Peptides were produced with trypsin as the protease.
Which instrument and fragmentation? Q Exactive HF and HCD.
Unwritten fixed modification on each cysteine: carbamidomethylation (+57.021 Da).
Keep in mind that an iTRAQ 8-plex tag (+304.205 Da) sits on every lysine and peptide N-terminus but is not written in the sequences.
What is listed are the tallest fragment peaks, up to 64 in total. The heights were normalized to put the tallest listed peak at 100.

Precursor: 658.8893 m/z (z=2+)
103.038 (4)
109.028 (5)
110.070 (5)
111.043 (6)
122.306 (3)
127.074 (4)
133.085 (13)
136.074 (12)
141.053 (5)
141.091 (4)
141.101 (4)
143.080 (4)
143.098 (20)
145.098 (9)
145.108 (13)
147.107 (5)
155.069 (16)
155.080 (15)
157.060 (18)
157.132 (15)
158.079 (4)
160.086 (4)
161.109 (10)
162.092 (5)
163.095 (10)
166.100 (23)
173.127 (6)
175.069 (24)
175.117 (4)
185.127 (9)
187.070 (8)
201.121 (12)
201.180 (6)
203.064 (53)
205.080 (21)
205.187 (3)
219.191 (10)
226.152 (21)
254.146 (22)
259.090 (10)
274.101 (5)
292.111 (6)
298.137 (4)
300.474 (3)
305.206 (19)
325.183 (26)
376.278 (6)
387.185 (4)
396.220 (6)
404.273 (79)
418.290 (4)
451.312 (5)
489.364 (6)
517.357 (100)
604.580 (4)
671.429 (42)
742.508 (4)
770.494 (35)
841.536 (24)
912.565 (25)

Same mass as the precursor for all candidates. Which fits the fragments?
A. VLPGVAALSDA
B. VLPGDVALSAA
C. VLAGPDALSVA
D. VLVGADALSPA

A. Matches (b and y ions) = 8 for A, 3 for B, 2 for C and 2 for D.

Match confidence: 0.99
Interpreted peaks: 143.080 internal AA; 155.080 internal PG; 157.132 internal AL-CO; 173.127 internal LS-CO; 175.069 internal SD-CO; 185.127 internal AL; 187.070 y2-H2O; 201.121 internal LS; 203.064 internal SD; 205.080 y2; 254.146 internal PGV; 274.101 y3-H2O; 292.111 y3; 305.206 intact tag; 325.183 internal PGVA; 376.278 a1; 387.185 y4-H2O; 396.220 internal PGVAA; 404.273 b1; 489.364 a2; 517.357 b2; 671.429 b4; 770.494 b5; 841.536 b6; 912.565 b7